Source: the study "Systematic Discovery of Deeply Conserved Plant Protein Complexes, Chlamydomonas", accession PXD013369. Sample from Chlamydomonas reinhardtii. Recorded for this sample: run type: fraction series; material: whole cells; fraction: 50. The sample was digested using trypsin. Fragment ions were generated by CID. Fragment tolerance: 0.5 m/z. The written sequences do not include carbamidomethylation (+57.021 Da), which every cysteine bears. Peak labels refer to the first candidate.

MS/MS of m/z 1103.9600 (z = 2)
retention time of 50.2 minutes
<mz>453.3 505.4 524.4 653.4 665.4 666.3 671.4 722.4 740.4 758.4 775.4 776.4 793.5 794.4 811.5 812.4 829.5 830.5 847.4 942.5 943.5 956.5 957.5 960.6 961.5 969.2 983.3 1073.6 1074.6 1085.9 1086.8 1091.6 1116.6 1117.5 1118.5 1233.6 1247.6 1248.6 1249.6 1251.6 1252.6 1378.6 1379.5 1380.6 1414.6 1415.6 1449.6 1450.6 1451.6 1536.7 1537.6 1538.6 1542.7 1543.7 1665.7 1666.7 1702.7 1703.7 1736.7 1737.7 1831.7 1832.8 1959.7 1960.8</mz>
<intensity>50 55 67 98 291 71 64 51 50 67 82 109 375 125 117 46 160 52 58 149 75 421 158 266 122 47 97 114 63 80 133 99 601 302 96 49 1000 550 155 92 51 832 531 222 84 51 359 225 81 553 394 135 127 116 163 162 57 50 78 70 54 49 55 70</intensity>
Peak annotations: b4-H2O (453.3), y4 (505.4), b5-H2O (524.4), b6-H2O (653.4), y5 (665.4), y5 13C (666.3), b6 (671.4), b7-H2O (740.4), b7 (758.4), y6-H2O (775.4), y6-NH3 (776.4), y6 (793.5), y6 13C (794.4), b8-H2O (811.5), b8-H2O 13C (812.4), b8 (829.5), b8 13C (830.5), b9-H2O (942.5), y7 (956.5), y7 13C (957.5), b9 (960.6), b9 13C (961.5), y16²⁺ (983.3), b10-H2O (1073.6), b10 (1091.6), y8 (1116.6), y8 13C (1117.5), b11-H2O (1233.6), y9 (1247.6), y9 13C (1248.6), b11 (1251.6), b11 13C (1252.6), y10 (1378.6), y10 13C (1379.5), b12 (1414.6), b12 13C (1415.6), y11 (1449.6), y11 13C (1450.6), y12 (1536.7), y12 13C (1537.6), b13 (1542.7), b13 13C (1543.7), y13 (1665.7), y13 13C (1666.7), b14 (1702.7), b14 13C (1703.7), y14 (1736.7), y14 13C (1737.7), b15 (1831.7), b15 13C (1832.8), b16 (1959.7), b16 13C (1960.8)
Plausible peptides:
  ELLDAESAMMCYQCEQTK	0.99
Formula: C89H143N23O34S4
Monoisotopic mass: 2205.9051 Da
Precursor error: +0.2 ppm
Intensity explained: 89%
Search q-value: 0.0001
Order taken from the database: E1-L2, L3-D4, T17-K18